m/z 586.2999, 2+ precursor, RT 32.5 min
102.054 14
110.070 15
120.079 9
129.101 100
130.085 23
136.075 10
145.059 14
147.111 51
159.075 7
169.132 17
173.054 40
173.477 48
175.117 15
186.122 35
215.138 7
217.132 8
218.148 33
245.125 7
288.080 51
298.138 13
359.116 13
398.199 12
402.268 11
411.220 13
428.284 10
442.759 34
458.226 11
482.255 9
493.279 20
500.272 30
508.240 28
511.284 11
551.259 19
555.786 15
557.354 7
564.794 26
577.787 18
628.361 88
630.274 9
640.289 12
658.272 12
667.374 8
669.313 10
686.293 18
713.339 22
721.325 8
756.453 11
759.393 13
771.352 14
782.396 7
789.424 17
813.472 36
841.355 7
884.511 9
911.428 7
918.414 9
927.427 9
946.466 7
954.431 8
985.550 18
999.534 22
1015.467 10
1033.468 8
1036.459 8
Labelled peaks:
| m/z | ion |
|---|---|
| 102.054 | Imm-E |
| 129.101 | y1-H2O |
| 130.085 | y1-NH3 |
| 145.059 | a1 |
| 147.111 | y1 |
| 173.054 | b1 |
| 186.122 | GK internal |
| 218.148 | y2 |
| 288.080 | b2 |
| 298.138 | PEA internal |
| 359.116 | b3 |
| 402.268 | y4 |
| 411.220 | PEAL internal |
| 442.759 | y9++ |
| 482.255 | PEALA internal |
| 500.272 | y10++ |
| 577.787 | p-NH3++ |
| 628.361 | y6 |
| 756.453 | y7 |
| 813.472 | y8 |
| 841.355 | b8 |
| 884.511 | y9 |
| 999.534 | y10 |
Top candidate: (+43.01)-EDAGKPEALAK, probability 0.90
Formula: C49H82N14O19
Precursor mass error: -2.4 ppm
Matched intensity: 56%
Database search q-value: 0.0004
Measured neutral mass: 1170.585 Da
Order not shown by the fragments: P6-E7

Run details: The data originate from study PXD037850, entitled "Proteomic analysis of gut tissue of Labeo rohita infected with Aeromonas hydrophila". The origin of the sample is Labeo rohita. Proteins were subjected to digestion with trypsin. Instrument and fragmentation method: Orbitrap Fusion, HCD.